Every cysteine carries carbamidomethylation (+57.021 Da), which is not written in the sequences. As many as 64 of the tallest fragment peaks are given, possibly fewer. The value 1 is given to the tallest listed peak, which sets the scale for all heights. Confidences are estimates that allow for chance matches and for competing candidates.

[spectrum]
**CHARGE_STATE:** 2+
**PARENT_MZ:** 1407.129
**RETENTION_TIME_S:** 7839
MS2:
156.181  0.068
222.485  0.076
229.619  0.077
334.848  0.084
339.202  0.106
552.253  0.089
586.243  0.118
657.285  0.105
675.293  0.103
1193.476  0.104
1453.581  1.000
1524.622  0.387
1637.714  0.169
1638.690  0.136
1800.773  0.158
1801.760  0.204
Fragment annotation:
1193.476  y10
1453.581  y12 +PY
1524.622  y13 +A
1637.714  y14 +L
1800.773  y15 +Y
675.293  b8
586.243  b7-H2O
657.285  b8-H2O
339.202  int. PLQ
Peptide call: SATASDAAPLQYLAPYSGCSMGEYFR
Estimated probability: 0.60
Not ruled out: none

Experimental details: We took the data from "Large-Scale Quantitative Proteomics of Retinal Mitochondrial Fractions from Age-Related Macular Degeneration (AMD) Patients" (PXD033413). This sample is of Homo sapiens origin. Experimental condition: material: retinal pigment epithelium, organelle-enriched fraction; clinical group: no AMD (Minnesota Grading System stage 1). Peptides were produced with trypsin as the protease. The mass spectrometer was Orbitrap Fusion Lumos.